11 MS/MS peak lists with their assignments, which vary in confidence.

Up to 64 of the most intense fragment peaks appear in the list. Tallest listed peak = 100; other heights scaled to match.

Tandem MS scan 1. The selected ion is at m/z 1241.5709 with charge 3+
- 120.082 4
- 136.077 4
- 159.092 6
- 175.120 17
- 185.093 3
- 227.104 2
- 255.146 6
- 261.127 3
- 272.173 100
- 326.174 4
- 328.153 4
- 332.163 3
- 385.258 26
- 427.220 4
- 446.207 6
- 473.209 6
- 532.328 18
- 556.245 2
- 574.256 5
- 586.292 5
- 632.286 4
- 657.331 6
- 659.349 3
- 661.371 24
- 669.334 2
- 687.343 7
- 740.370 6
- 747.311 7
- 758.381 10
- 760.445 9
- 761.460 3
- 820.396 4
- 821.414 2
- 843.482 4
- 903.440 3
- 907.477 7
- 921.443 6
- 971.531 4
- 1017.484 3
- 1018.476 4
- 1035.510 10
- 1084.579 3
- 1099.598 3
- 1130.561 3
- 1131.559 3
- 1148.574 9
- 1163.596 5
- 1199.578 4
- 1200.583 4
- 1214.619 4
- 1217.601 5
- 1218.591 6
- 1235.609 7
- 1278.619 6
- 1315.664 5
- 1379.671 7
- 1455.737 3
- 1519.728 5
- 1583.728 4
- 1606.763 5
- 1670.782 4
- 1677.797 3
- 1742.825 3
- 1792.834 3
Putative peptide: TPEVM[Oxidation]LAYNLSPSFNWDASGMTDQQM[Dioxidation]VEFIPR (low, 45%) / TPEVM[Oxidation]LAYNLSPSFNWDASGM[Dioxidation]TDQQMVEFIPR (low, 40%)
The fragments leave the site open.
Explained peaks under the best match: 120.082 immonium F; 136.077 immonium Y; 159.092 immonium W; 175.120 y1; 185.093 SP internal; 227.104 PE internal; 255.146 y2-NH3; 261.127 M[Oxidation]L internal; 272.173 y2; 326.174 PEV internal; 328.153 b3; 332.163 PSF internal; 385.258 y3; 427.220 b4; 446.207 PSFN internal; 473.209 PEVM[Oxidation] internal; 532.328 y4; 556.245 b5-H2O; 574.256 b5; 586.292 PEVM[Oxidation]L internal; 632.286 PSFNW internal; 657.331 PEVM[Oxidation]LA internal; 659.349 a6; 661.371 y5; 669.334 b6-H2O; 687.343 b6; 740.370 b7-H2O; 747.311 PSFNWD internal; 758.381 b7; 760.445 y6; 903.440 b8-H2O; 921.443 b8; 1017.484 b9-H2O; 1084.579 b10-CH4SO; 1130.561 b10-H2O; 1131.559 b10-H2O M+1; 1148.574 b10; 1217.601 b11-H2O; 1235.609 b11; 1583.728 y13

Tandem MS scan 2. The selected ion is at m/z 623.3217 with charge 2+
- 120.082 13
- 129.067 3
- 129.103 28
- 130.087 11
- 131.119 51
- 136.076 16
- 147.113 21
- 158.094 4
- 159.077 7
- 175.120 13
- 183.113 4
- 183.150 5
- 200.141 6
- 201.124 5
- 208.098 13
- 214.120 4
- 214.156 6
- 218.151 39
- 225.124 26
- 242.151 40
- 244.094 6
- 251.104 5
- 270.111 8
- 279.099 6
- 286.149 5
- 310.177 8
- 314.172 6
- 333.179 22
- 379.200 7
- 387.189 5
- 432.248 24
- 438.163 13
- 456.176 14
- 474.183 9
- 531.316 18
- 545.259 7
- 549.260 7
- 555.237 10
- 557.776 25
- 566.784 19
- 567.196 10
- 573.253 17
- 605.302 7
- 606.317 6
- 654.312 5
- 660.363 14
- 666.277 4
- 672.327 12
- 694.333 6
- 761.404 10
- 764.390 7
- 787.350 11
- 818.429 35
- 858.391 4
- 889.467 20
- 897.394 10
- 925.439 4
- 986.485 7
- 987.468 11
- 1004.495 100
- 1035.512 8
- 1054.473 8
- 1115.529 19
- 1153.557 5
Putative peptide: IQN[Deamidated]AGTEVVDAK (high, 99%)
Modified residues: deamidation on N3 | Formula: C52H88N14O21 | Error: +3.2 ppm
Explained peaks: 129.067 AG internal; 129.103 y1-H2O; 130.087 y1-NH3; 147.113 y1; 159.077 GT internal; 200.141 y2-H2O; 201.124 y2-NH3; 214.156 a2; 218.151 y2; 225.124 b2-NH3; 242.151 b2; 244.094 QN[Deamidated] internal; 314.172 VVD internal; 333.179 y3; 387.189 GTEV internal; 432.248 y4; 531.316 y5; 557.776 y11-H2O++; 566.784 y11++; 660.363 y6; 761.404 y7; 818.429 y8; 889.467 y9; 986.485 y10-H2O; 987.468 y10-NH3; 1004.495 y10; 1115.529 y11-NH3

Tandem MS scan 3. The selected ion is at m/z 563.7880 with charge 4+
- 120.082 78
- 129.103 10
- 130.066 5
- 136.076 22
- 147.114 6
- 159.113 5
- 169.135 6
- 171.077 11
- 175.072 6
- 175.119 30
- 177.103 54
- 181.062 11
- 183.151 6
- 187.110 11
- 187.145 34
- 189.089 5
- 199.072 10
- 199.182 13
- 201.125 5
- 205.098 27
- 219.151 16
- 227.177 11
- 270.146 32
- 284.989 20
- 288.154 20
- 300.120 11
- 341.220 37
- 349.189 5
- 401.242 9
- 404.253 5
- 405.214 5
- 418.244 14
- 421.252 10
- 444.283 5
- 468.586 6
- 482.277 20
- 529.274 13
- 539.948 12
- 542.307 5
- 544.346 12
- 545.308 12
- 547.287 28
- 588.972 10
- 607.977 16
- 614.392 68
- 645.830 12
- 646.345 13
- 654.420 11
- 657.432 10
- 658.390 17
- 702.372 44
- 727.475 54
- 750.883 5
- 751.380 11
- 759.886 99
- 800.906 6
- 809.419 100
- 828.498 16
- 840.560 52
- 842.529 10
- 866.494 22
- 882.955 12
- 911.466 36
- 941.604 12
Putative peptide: ESTLGFVDLLRD[Dehydrated]DYVEKDR (low, 45%) / ESTLGFVDLLRDD[Dehydrated]YVEKDR (low, 40%)
The fragments leave the site open.
Explained peaks under the best match: 120.082 immonium F; 136.076 immonium Y; 175.119 y1; 177.103 GF-CO internal; 189.089 a2; 199.072 b2-H2O; 199.182 LL-CO internal; 205.098 GF internal; 227.177 LL internal; 300.120 b3-H2O; 405.214 y6++; 418.244 y3; 468.586 y11+++; 529.274 y4-H2O; 539.948 y13+++; 547.287 y4; 588.972 y14+++; 607.977 y15+++; 645.830 y10++; 702.372 y11++; 750.883 y12-H2O++; 751.380 y12-NH3++; 759.886 y12++; 800.906 y13-NH3++; 809.419 y6; 882.955 y14++; 911.466 y15++

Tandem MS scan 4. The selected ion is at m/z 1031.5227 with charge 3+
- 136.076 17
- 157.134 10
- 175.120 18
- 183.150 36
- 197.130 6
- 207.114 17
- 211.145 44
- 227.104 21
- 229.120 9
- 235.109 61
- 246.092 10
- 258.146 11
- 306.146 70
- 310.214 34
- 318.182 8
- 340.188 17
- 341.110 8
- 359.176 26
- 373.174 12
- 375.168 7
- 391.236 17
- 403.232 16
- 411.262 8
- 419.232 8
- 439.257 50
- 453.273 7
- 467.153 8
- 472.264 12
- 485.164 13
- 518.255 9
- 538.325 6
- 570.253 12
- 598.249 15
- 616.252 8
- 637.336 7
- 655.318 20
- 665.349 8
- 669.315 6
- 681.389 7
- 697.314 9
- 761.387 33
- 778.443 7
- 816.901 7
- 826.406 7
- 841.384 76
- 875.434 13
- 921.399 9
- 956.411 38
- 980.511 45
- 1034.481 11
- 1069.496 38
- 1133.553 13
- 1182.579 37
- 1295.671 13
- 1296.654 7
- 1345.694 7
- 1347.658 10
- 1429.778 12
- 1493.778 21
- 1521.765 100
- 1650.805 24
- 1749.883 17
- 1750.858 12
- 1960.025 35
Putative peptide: YAAISQDS[Formyl]GLVPIVEPEILLDGEHDIDR (low, 45%) / YAAIS[Formyl]QDSGLVPIVEPEILLDGEHDIDR (low, 40%)
The fragments leave the site open.
Explained peaks under the best match: 136.076 immonium Y; 175.120 y1; 183.150 PI-CO internal; 197.130 VP internal; 207.114 a2; 211.145 PI internal; 227.104 EP internal; 229.120 VE internal; 235.109 b2; 306.146 b3; 310.214 LVP internal; 340.188 PEI internal; 391.236 a4; 403.232 y3; 419.232 b4; 439.257 PIVE internal; 453.273 PEIL internal; 518.255 y4; 655.318 y5; 665.349 PIVEPE internal; 681.389 PEILLD internal; 761.387 y13++; 816.901 y14-H2O++; 841.384 y7; 875.434 y15++; 921.399 b9; 956.411 y8; 980.511 y17++; 1034.481 b10; 1069.496 y9; 1133.553 b11; 1182.579 y10; 1295.671 y11; 1521.765 y13; 1650.805 y14; 1749.883 y15; 1960.025 y17

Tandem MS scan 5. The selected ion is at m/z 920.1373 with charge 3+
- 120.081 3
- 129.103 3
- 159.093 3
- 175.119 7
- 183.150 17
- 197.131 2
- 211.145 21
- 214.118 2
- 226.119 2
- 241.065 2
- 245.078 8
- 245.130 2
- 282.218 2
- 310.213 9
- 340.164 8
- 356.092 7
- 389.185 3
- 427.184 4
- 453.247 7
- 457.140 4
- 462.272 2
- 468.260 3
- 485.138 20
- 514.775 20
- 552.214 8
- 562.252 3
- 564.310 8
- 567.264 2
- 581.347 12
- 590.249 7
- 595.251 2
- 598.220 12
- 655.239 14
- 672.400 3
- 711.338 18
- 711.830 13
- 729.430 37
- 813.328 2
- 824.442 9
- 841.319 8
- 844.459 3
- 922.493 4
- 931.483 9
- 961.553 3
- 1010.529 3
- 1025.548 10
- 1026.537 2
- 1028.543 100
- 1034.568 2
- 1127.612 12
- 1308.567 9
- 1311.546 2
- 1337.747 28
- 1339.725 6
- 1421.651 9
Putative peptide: C[Pyro-carbamidomethyl]PDELGWKPQNLPIVPSDGPISTVR (medium, 75%)
Explained peaks: 159.093 immonium W; 175.119 y1; 183.150 LP-CO internal; 197.131 VP internal; 211.145 LP internal; 226.119 PQ internal; 241.065 b2; 245.078 DE internal; 310.213 PIV internal; 340.164 PQN internal; 356.092 b3; 453.247 PQNL internal; 457.140 a4; 462.272 y4; 468.260 KPQN internal; 485.138 b4; 514.775 y10++; 564.310 y11++; 598.220 b5; 655.239 b6; 672.400 y6; 711.338 b12++; 729.430 y7; 813.328 a7; 841.319 b7; 844.459 y8; 931.483 y9; 1010.529 y10-H2O; 1028.543 y10; 1127.612 y11; 1308.567 b11; 1337.747 y13; 1421.651 b12

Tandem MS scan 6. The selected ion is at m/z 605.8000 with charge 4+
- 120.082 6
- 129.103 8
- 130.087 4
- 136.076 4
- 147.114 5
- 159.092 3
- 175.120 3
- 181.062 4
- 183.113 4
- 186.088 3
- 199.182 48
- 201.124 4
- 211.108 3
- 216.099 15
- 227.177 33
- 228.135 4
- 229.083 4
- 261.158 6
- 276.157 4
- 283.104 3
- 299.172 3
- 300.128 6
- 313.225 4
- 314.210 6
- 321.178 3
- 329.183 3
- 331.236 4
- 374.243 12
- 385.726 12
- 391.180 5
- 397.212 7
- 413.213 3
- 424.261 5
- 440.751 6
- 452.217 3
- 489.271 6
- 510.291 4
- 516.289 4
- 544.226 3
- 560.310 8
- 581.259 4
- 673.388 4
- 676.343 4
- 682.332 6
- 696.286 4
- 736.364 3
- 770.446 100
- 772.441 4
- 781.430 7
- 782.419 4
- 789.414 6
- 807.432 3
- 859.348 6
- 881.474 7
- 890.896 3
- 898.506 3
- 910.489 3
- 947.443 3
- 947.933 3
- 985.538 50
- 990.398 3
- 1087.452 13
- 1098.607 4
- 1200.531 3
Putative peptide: LNNAILAEDKHLPMYDEMSSK picked at isotope +1 (fairly high, 90%)
Modified residues: none | Formula: C104H167N27O35S2
Explained peaks: 129.103 y1-H2O; 130.087 y1-NH3; 136.076 immonium Y; 147.114 y1; 211.108 b2-NH3; 228.135 b2; 321.178 y3; 413.213 b4; 452.217 y4; 544.226 y9++; 581.259 y5; 696.286 y6; 859.348 y7; 890.896 y15++; 947.443 y16++; 990.398 y8; 1087.452 y9; 1200.531 y10

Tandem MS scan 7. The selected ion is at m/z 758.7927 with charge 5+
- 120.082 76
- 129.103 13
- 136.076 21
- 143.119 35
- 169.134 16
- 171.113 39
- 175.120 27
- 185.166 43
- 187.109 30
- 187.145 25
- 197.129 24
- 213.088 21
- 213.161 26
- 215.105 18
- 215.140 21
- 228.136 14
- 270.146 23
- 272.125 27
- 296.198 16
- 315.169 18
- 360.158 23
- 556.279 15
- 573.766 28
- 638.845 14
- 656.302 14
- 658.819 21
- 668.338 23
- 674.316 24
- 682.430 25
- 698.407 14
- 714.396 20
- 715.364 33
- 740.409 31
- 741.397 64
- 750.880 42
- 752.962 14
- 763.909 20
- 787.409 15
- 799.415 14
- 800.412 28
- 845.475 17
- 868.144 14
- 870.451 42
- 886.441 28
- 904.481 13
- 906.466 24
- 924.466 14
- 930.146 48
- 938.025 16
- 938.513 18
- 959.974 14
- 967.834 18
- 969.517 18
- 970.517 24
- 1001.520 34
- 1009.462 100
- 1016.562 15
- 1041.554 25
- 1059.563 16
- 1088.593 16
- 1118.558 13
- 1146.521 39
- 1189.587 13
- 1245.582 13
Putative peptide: VAGSPDFLTIATTRPETLFGDVALAVHPEDDRYSK picked at isotope +1 (high, 99%)
Modified residues: none | Formula: C169H262N44O55
Explained peaks: 120.082 immonium F; 129.103 y1-H2O; 136.076 immonium Y; 143.119 a2; 171.113 b2; 187.109 DV-CO internal; 187.145 LT-CO internal; 197.129 LT-H2O internal; 213.088 PD internal; 215.105 DV internal; 215.140 LT internal; 228.136 b3; 272.125 GDV internal; 315.169 b4; 360.158 PDF internal; 573.766 y9++; 656.302 b7-H2O; 658.819 y11++; 668.338 y5; 674.316 b7; 715.364 y12++; 750.880 y13++; 787.409 b8; 800.412 y14++; 870.451 b9-H2O; 886.441 y16++; 906.466 y24+++; 930.146 y25+++; 959.974 y17++; 967.834 y26+++; 1001.520 b10; 1009.462 y8; 1146.521 y9; 1245.582 y10

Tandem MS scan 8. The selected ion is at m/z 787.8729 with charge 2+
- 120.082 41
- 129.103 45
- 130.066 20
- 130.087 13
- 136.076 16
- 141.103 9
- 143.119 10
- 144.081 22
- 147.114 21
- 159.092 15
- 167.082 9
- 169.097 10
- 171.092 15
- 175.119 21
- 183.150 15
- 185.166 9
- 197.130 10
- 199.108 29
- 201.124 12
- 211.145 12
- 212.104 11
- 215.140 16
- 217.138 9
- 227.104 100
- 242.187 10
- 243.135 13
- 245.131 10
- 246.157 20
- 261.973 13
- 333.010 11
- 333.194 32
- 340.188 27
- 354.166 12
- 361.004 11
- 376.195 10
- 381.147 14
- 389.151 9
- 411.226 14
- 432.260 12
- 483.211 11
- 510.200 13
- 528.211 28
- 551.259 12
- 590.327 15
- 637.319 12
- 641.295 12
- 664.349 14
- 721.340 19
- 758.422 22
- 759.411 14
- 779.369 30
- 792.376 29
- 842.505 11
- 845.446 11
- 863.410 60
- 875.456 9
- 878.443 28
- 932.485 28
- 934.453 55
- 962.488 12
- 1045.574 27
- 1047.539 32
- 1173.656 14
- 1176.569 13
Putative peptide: [Formyl]-WSPELAAAC[Carbamidomethyl]EVWK (medium, 80%) / WS[Formyl]PELAAAC[Carbamidomethyl]EVWK (very low, 5%)
The fragments leave the site open.
Explained peaks under the best match: 129.103 y1-H2O; 130.087 y1-NH3; 147.114 y1; 159.092 immonium W; 333.194 y2; 340.188 PEL internal; 389.151 C[Carbamidomethyl]EV internal; 411.226 PELA internal; 432.260 y3; 510.200 b4-H2O; 528.211 b4; 637.319 y11++; 641.295 b5; 721.340 y5; 779.369 precursor-NH3++; 792.376 y6; 863.410 y7; 934.453 y8; 1047.539 y9; 1176.569 y10

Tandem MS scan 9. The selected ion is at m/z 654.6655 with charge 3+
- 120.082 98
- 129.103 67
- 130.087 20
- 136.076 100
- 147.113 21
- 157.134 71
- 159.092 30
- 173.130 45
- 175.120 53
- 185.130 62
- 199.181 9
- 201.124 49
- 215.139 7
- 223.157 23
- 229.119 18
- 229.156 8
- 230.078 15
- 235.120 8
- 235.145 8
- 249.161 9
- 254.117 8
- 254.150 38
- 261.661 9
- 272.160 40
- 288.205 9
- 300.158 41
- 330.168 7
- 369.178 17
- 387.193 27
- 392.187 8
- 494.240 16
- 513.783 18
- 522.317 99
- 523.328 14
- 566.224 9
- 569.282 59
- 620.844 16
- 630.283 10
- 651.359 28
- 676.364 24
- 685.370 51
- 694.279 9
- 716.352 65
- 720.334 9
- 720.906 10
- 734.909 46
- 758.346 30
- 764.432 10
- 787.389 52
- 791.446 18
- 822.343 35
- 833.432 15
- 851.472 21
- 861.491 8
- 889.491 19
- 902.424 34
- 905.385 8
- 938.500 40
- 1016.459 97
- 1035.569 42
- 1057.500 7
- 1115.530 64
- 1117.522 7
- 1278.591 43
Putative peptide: LASLADLYVNDAFGT[Formyl]AHR (fairly high, 85%)
Modified residues: formylation on T15 | Formula: C87H132N24O28 | Error: +5.3 ppm
Explained peaks: 120.082 immonium F; 136.076 immonium Y; 157.134 a2; 173.130 SL-CO internal; 175.120 y1; 185.130 b2; 201.124 SL internal; 229.119 DL internal; 230.078 ND internal; 254.150 b3-H2O; 272.160 b3; 300.158 LAD internal; 392.187 DLY internal; 569.282 y5; 716.352 y6; 787.389 y7; 902.424 y8; 1016.459 y9; 1115.530 y10; 1278.591 y11

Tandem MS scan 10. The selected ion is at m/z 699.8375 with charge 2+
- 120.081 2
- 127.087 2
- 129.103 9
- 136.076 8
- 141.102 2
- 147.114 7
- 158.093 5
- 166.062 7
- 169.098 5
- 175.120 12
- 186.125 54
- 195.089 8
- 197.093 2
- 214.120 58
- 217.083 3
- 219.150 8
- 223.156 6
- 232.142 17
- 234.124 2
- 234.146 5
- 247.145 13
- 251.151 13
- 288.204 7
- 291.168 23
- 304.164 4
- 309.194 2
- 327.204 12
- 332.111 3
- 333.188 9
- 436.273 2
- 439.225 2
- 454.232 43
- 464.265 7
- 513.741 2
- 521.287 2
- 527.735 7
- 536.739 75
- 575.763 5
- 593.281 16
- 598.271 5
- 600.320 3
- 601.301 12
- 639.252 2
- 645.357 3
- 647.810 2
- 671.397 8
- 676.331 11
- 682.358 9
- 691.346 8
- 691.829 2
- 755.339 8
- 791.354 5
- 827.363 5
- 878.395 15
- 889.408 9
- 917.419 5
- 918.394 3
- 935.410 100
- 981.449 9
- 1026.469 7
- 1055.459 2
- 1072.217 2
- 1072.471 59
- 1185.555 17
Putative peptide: NVIHGSDS[Formyl]VESAR (medium, 80%)
Explained peaks: 158.093 y1-NH3; 175.120 y1; 186.125 a2; 195.089 HG internal; 197.093 b2-NH3; 214.120 b2; 217.083 ES internal; 223.156 IH-CO internal; 251.151 IH internal; 309.194 b3-H2O; 327.204 b3; 333.188 y3; 464.265 b4; 521.287 b5; 527.735 y10-H2O++; 536.739 y10++; 593.281 y11++; 676.331 y6; 791.354 y7; 878.395 y8; 935.410 y9; 1072.471 y10; 1185.555 y11

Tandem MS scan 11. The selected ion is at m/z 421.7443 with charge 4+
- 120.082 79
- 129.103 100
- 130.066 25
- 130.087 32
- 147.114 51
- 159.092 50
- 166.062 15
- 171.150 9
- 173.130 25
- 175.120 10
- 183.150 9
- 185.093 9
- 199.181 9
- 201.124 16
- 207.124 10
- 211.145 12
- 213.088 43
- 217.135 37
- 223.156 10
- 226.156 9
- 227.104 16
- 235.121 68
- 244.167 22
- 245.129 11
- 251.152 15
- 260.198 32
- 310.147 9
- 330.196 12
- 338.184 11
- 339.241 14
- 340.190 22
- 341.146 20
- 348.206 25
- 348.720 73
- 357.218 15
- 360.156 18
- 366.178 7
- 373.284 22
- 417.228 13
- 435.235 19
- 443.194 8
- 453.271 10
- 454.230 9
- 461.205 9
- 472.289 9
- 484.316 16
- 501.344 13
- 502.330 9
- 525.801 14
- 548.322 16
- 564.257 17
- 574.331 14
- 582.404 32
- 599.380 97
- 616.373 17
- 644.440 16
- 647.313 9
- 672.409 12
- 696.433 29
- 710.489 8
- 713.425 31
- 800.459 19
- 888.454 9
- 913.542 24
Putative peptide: PDFTWEVVKPLKPK (high, 99%)
Modified residues: none | Formula: C82H126N18O20 | Error: +5.0 ppm
Explained peaks: 120.082 immonium F; 129.103 y1-H2O; 130.087 y1-NH3; 147.114 y1; 159.092 immonium W; 185.093 a2; 213.088 b2; 226.156 y2-H2O; 244.167 y2; 339.241 KPL internal; 360.156 b3; 443.194 b4-H2O; 461.205 b4; 582.404 y5; 710.489 y6

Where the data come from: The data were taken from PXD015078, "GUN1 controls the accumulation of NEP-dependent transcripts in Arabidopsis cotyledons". The sample originates from Arabidopsis thaliana. Digestion was done with trypsin. Instrument used: Q Exactive.